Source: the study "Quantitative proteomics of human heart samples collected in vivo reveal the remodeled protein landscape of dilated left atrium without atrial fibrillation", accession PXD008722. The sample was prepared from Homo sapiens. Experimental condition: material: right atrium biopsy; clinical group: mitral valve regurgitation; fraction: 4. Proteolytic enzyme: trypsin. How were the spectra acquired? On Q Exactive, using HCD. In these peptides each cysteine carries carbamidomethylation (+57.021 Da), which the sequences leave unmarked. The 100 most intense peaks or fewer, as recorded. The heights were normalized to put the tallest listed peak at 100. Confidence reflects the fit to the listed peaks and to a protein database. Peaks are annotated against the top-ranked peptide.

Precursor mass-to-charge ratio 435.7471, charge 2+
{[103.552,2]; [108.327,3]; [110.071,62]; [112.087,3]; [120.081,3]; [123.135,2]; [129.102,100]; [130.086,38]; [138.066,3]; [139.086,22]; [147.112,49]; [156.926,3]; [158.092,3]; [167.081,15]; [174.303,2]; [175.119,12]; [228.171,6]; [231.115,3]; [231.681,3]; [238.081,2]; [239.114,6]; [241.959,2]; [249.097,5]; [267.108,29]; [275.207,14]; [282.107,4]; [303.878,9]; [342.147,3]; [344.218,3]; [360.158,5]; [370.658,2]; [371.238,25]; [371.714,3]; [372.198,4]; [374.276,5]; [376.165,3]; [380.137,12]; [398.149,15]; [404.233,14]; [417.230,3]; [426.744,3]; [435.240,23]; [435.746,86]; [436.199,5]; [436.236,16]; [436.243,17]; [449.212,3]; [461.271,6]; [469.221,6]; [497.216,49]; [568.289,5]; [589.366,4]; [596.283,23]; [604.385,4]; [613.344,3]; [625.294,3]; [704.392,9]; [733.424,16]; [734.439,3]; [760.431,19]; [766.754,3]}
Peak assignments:
| m/z | ion |
|---|---|
| 147.112 | y(1) +K |
| 275.207 | y(2) +K |
| 374.276 | y(3) +V |
| 604.385 | y(5) +MV |
| 733.424 | y(6) +E |
| 267.108 | b(2) +HE |
| 398.149 | b(3) +M |
| 497.216 | b(4) +V |
| 596.283 | b(5) +V |
| 129.102 | y(1)-H2O |
| 130.086 | y(1)-NH3 |
| 249.097 | b(2)-H2O |
| 380.137 | b(3)-H2O |
| 239.114 | a(2) |
| 469.221 | a(4) |
| 568.289 | a(5) |
| 426.744 | parent-H2O 2+ |
| 435.746 | parent 2+ |
| 228.171 | int VK |
| 231.115 | int MV |
| 342.147 | int EMV-H2O |
| 360.158 | int EMV |
| 110.071 | imm(H) |
| 436.243 | parent 2+ M+1 |
First choice: HEMVVKK
P(correct): 99%
Chemical formula: C38H67N11O10S
Matched intensity: 70%
Bond coverage: 6 of 6
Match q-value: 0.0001
Protein match: Histidine--tRNA ligase, mitochondrial (HARS2, P49590)
Residues: 252-258
Measured neutral mass: 869.480 Da
Stretches of unproven order: none